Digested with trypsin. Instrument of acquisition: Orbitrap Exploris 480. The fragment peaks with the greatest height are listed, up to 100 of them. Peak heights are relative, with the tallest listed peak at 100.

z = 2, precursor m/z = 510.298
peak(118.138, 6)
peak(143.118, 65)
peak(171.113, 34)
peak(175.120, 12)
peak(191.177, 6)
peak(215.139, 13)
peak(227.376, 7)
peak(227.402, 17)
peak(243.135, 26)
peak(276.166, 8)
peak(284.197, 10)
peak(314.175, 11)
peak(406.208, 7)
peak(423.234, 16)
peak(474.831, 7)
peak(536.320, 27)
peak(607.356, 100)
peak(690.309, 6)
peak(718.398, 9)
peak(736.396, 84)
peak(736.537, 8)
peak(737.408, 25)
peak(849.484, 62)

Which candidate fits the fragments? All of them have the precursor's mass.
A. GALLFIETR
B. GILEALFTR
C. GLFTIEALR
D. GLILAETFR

B, that is, GILEALFTR.

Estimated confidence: very high
Annotation: 175.12 -> y1, 276.17 -> y2, 423.23 -> y3, 536.32 -> y4, 607.36 -> y5, 736.40 -> y6, 849.48 -> y7, 171.11 -> b2, 284.20 -> b3, 406.21 -> y3-NH3, 718.40 -> y6-H2O, 143.12 -> a2, 215.14 -> int LE-CO, 243.14 -> int LE